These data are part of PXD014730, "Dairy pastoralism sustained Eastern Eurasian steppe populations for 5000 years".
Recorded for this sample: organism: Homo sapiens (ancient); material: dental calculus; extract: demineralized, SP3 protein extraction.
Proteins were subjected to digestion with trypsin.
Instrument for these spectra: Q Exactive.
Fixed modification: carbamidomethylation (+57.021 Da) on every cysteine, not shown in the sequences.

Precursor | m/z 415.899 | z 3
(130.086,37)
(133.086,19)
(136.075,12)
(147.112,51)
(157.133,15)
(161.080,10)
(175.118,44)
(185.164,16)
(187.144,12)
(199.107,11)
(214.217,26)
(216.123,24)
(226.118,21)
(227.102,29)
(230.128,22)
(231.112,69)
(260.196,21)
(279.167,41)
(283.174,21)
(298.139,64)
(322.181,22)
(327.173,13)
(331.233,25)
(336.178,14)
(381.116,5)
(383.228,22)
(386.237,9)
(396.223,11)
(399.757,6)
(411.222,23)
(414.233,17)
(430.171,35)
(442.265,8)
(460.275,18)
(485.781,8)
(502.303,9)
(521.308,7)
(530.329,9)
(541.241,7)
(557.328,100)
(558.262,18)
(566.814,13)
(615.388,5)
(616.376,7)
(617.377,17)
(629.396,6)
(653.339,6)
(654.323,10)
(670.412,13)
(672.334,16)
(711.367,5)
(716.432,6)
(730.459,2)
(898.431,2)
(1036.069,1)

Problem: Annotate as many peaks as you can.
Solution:
m/z 130.086: y1-NH3
m/z 147.112: y1
m/z 260.196: y2
m/z 279.167: y5²⁺
m/z 298.139: internal PEA
m/z 331.233: y3
m/z 336.178: b6-H2O²⁺
m/z 399.757: y7²⁺
m/z 411.222: internal LPEA
m/z 414.233: internal GDKL
m/z 430.171: b4-H2O
m/z 442.265: y4-H2O
m/z 460.275: y4
m/z 485.781: y9²⁺
m/z 557.328: y5
m/z 558.262: b5-H2O
m/z 670.412: y6
m/z 672.334: b6-NH3
m/z 898.431: b8-NH3

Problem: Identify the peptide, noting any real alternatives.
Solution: QFGDKLPEAIK
Posterior probability: 99%

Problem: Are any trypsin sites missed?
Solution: 1 missed, following K5.

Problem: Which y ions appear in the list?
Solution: y1, y2, y3, y4, y5, y6, y7 and y9.

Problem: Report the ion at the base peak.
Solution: m/z: 557.328 | Ion: y5 | Description: the last 5 residues (PEAIK), charge 1+